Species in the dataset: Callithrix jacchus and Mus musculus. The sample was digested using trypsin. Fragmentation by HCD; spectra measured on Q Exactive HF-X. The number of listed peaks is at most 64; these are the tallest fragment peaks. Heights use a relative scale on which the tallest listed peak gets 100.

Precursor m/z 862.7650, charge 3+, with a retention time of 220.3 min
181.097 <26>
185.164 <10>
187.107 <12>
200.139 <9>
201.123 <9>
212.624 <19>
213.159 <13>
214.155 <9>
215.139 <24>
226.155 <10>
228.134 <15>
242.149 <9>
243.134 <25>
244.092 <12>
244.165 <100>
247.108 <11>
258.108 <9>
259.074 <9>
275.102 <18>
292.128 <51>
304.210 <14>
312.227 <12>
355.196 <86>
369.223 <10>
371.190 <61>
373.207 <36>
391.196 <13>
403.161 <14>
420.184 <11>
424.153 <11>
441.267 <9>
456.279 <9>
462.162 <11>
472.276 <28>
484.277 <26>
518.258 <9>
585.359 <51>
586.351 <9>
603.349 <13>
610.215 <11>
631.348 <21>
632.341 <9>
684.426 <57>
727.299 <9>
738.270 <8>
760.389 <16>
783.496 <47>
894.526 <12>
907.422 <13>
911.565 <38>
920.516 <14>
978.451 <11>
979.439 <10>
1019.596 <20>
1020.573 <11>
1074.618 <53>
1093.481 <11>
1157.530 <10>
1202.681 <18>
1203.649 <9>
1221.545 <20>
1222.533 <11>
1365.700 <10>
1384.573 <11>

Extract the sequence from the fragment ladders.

The 3+ precursor ion, m/z 862.7650, has neutral mass 2585.273 Da.

The y ladder begins at 19.018 (water plus a proton) and is read from the C-terminus:
y2 244.165: +225.147 = possibly K + P (order not shown)
y3 373.207: +129.042 = E
y4 472.276: +99.069 = V
y5 585.359: +113.083 = L/I
y6 684.426: +99.067 = V
y7 783.496: +99.070 = V
y8 911.565: +128.069 = Q
y9 1074.618: +163.053 = Y
y10 1202.681: +128.063 = Q
Intact peptide (MH+) less the final y ion: 1383.60 = an unresolved gap

b ions in order from the N-terminus, measured from a proton (1.007):
b2 243.134: +242.127 = possibly E + L/I, or K + N (order not shown)
b3 371.190: +128.056 = Q
b4 484.277: +113.087 = L/I
b5 631.348: +147.071 = F
b6 760.389: +129.041 = E
b7 907.422: +147.033 = M(+15.99)
b8 978.451: +71.029 = A
b9 1093.481: +115.030 = D
b10 1221.545: +128.064 = Q

Across the two ladders, b 1221.545 to the complement of y 1202.681: 163.06 = Y

What the steps support is <242.127>QLFEM[Oxidation]ADQYQYQVVLVE<225.147>; they leave the rest open. L stands for leucine or isoleucine, which have the same mass.

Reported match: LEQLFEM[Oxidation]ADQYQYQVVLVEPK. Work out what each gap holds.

242.127 Da is LE, whose residues add up to 242.127.
225.147 Da is PK, whose residues add up to 225.148.
Whole peptide: calculated 2585.272 Da, measured 2585.273.

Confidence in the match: very strong, 99%
Peaks accounted for: y2 244.17, y3-18 355.20, b3 371.19, y6 684.43, y9 1074.62, int(QY) 292.13, y5 585.36, y7 783.50, y8 911.57, y3 373.21, y4 472.28, b4 484.28, b2 243.13, a2 215.14, b5 631.35, b10 1221.55, y10 1202.68, b6 760.39, int(QV) 228.13, a5 603.35, int(VL) 213.16, b7 907.42, int(YQV) 391.20, int(VVL) 312.23, int(DQ) 244.09, y8-17 894.53, y3^2 187.11, b9 1093.48, int(FEM[Oxidation]) 424.15, int(QYQ) 420.18, b8 978.45, int(M[Oxidation]ADQ) 462.16, y2-18 226.16, int(VL-28) 185.16, int(QL) 242.15, int(QV-28) 200.14, int(QL-28) 214.16, y8^2 456.28, int(EQLF) 518.26, int(VLVE) 441.27, int(EQ) 258.11